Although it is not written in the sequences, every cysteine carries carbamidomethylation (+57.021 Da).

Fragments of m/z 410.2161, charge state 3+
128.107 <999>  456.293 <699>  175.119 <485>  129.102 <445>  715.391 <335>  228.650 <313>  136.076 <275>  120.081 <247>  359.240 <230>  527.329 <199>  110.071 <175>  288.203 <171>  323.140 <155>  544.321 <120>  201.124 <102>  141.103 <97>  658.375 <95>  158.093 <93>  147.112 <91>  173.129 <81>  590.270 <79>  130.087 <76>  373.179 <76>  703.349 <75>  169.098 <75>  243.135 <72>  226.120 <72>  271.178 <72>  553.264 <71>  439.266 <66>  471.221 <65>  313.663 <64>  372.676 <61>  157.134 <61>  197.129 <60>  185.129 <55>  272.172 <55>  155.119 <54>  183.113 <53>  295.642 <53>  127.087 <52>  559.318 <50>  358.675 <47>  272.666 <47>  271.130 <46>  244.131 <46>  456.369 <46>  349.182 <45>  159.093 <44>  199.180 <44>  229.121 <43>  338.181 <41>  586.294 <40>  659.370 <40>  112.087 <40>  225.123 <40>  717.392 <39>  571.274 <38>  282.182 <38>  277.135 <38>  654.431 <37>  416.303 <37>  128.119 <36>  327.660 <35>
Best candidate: (+42.01)-IDDKGMAPALR (prob. 90%)
Modifications: acetylation on the N-terminus
Elemental formula: C52H89N15O17S
Intensity explained: 58%
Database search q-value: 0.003
Taxon: Homo sapiens
Fragment ions: 112.087 (imm R-NH3) | 128.107 (a1) | 141.103 (int(AP-CO)) | 157.134 (int(AL-CO)) | 158.093 (y1-NH3) | 169.098 (int(AP)) | 175.119 (y1) | 185.129 (int(AL)) | 228.650 (y4^2) | 243.135 (a2) | 244.131 (int(DK)) | 271.130 (b2) | 271.178 (y2-NH3) | 277.135 (b5-H2O^2) | 282.182 (int(PAL)) | 288.203 (y2) | 359.240 (y3) | 439.266 (y4-NH3) | 456.293 (y4) | 471.221 (b9^2) | 527.329 (y5) | 553.264 (b5-H2O) | 571.274 (b5) | 658.375 (y6) | 715.391 (y7)

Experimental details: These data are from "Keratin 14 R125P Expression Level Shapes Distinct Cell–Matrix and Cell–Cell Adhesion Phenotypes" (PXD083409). The sample was taken from Homo sapiens. Sample conditions: material: integrin adhesion complexes from keratinocytes; time: 72 h culture; extract: DTBP-crosslinked integrin adhesion complex isolation, in-gel trypsin digestion. The sample was digested using trypsin. Mass spectrometer used: Q Exactive HF.